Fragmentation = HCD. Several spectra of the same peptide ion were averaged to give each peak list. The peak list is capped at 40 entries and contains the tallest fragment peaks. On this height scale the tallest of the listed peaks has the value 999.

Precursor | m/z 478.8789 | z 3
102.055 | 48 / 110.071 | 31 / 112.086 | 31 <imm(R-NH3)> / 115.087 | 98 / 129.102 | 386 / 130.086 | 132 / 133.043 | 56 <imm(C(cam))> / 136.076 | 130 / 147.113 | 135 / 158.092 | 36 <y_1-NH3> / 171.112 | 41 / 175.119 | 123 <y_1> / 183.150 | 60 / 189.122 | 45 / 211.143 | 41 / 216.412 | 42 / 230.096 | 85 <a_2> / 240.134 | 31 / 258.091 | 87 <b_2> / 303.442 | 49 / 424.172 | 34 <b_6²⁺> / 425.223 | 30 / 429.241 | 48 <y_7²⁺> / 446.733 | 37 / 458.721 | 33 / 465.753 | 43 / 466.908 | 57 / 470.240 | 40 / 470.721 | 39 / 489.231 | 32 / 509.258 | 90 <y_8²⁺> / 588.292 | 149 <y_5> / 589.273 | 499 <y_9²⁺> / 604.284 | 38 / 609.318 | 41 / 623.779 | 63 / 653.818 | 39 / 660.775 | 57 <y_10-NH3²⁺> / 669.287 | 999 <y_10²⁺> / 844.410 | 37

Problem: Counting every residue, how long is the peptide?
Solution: Its length is 11 residues.

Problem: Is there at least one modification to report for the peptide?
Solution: Yes; carbamidomethylation on C2, carbamidomethylation on C3, carbamidomethylation on C4 and carbamidomethylation on C9.

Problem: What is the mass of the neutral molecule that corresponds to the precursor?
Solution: 1433.615 Da, found by subtracting 1.00728 from the m/z and multiplying the difference by 3.

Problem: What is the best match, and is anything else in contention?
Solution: {"PC(cam)C(cam)C(cam)LRPVC(cam)GR": "99%"}

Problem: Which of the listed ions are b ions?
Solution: b2 and b6.

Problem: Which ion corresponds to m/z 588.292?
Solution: Identity of m/z 588.292: y_5 - the last 5 residues (PVCGR), charge 1+.